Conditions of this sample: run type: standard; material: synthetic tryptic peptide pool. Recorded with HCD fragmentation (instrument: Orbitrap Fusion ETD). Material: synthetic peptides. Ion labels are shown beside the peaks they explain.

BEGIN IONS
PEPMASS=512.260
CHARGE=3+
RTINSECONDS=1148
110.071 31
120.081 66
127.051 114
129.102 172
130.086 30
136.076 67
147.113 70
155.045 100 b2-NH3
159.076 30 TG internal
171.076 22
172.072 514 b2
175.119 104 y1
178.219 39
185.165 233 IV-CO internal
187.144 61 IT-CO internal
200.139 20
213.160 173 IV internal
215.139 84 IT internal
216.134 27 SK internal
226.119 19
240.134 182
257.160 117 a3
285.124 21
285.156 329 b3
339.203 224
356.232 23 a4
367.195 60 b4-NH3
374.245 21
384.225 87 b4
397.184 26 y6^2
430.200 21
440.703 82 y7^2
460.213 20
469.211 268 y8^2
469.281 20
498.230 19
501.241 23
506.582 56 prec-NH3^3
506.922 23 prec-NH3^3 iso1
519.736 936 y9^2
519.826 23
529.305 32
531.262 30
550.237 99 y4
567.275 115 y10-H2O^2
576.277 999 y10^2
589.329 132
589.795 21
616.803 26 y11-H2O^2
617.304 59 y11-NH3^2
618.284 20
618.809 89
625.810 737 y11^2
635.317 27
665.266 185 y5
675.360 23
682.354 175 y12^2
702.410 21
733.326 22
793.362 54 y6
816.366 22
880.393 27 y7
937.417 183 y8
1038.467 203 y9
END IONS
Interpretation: GNIVITGSKDNTC[Carbamidomethyl]R
ID confidence: very strong, 99%
Other possibilities: none found
Modifications: carbamidomethylation on C13
Molecular formula: C61H107N21O23S
Calculated mass: 1533.7569 Da
Intensity explained: 79%
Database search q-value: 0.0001
Measured neutral mass: 1533.758 Da
Residues the ladder does not order: G1-N2, N11-C13